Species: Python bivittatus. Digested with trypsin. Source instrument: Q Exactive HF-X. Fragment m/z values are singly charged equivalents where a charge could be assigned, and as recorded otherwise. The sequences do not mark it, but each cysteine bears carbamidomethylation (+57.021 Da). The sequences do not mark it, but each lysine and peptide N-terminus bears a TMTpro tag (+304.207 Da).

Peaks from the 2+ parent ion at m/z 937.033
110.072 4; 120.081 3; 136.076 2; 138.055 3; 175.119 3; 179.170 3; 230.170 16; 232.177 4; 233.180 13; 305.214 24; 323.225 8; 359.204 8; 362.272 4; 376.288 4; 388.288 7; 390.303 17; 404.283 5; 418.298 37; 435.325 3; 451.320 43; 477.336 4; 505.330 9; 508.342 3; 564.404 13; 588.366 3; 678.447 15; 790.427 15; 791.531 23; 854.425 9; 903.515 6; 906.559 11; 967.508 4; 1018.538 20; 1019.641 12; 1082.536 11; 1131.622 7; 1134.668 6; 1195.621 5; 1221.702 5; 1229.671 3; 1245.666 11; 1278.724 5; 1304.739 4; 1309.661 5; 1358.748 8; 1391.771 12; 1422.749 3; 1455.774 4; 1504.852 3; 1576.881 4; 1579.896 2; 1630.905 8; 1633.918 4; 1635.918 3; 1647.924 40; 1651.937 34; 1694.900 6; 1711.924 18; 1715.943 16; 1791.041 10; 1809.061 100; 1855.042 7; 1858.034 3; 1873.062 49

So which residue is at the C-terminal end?
Lysine, K.

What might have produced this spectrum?
ISM[Oxidation]SDIDLNLK [0.99]

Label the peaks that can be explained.
451.320 y1
564.404 y2
678.447 y3
791.531 y4
906.559 y5
1019.641 y6
1134.668 y7
1221.702 y8
1455.774 y10
418.298 b1
505.330 b2
854.425 b5
967.508 b6
1082.536 b7
1195.621 b8
1309.661 b9
1422.749 b10
1304.739 y9-CH4SO
1391.771 y10-CH4SO
588.366 b3-CH4SO
790.427 b5-CH4SO
903.515 b6-CH4SO
1018.538 b7-CH4SO
1131.622 b8-CH4SO
1245.666 b9-CH4SO
1358.748 b10-CH4SO
390.303 a1
477.336 a2
1873.062 precursor
305.214 cleaved tag